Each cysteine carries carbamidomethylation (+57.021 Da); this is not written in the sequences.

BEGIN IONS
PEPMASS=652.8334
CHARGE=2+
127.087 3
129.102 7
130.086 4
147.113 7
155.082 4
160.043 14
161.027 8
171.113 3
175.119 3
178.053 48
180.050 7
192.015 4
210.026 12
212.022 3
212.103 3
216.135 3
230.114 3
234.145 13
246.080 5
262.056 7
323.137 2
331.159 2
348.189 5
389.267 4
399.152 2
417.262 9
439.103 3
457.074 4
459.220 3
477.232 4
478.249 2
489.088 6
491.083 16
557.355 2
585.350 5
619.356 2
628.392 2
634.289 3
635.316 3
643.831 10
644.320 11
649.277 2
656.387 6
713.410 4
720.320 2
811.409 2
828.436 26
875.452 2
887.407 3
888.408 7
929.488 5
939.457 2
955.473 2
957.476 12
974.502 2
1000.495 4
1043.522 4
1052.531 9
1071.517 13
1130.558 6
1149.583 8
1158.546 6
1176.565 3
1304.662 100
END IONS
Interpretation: RFLPAAGDENSK (0.99)
Calculated monoisotopic mass: 1303.6521 Da
Backbone bonds with an ion: 8 of 11
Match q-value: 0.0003
From protein: 28S rRNA (cytosine-C(5))-methyltransferase (Nop2, Q922K7)
Measured neutral mass: 1303.652 Da
Cleavage: one end was not made by the enzyme
Order not shown by the fragments: R1-L3, P4-A5
Peak annotations: y1 147.113, y2 234.145, y3 348.189, y4 477.232, y6 649.277, y7 720.320, y9 888.408, b3 417.262, b5 585.350, b6 656.387, b7 713.410, b8 828.436, b9 957.476, b10 1071.517, b11 1158.546, y1-18 129.102, y1-17 130.086, y2-18 216.135, y3-17 331.159, y4-18 459.220, y11-18 1130.558, b8-17 811.409, a3 389.267, a5 557.355, a6 628.392, a9 929.488, a10 1043.522, precursor-18^2+ 643.831, precursor-17^2+ 644.320, precursor 1304.662

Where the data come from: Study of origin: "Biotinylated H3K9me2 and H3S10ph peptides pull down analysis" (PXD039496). Source species: Mus musculus. The sample: strain: EGFP-SSC cell line; material: spermatogonial stem cell lysate; time: 48 h differentiation co-culture; extract: biotin-streptavidin peptide pull-down, on-bead digest. Enzymatic digestion was performed using trypsin. Analysis was carried out on Orbitrap Fusion Lumos. Multiply charged fragments may be listed at their singly charged m/z, since the data were charge-deconvoluted.